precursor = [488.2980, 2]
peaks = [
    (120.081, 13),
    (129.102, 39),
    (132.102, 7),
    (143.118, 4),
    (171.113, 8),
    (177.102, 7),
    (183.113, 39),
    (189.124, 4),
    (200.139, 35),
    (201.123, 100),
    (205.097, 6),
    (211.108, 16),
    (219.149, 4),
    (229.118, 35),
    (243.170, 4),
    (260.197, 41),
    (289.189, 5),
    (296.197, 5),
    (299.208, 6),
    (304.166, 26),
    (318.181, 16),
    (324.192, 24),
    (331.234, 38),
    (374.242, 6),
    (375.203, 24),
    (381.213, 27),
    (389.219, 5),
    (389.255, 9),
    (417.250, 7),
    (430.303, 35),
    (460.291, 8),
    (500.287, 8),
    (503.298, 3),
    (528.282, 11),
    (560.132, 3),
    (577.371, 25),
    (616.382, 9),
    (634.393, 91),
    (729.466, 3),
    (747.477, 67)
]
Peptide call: EVLGFVAKL [secure, 99%]
Monoisotopic mass: 974.5801 Da | Error: +1.4 ppm | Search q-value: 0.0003 | Protein's organism: Homo sapiens | Measured neutral mass: 974.581 Da | Order not shown by the fragments: E1-V2
Fragment annotation:
  201.123 a(2)
  634.393 y(6)
  747.477 y(7)
  260.197 y(2)
  331.234 y(3)
  430.303 y(4)
  200.139 internal AK
  229.118 b(2)
  381.213 b(4)-H2O
  304.166 internal GFV
  577.371 y(5)
  375.203 internal GFVA
  324.192 b(3)-H2O
  211.108 b(2)-H2O
  318.181 internal LGF
  120.081 imm F
  528.282 b(5)-H2O
  171.113 internal LG
  417.250 internal VLGF
  132.102 y(1)
  177.102 internal GF-CO
  299.208 internal VAK
  205.097 internal GF
  374.242 y(7)²⁺
  289.189 y(5)²⁺
  243.170 y(2)-NH3
  143.118 internal LG-CO

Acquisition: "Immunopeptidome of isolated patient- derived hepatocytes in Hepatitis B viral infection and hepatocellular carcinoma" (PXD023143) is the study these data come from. Taxon: Homo sapiens. Conditions of this sample: extract: HLA-I bound peptides (immunoprecipitation). Protease treatment was omitted before the peptides were measured. Data were collected with HCD fragmentation on Orbitrap Fusion Lumos.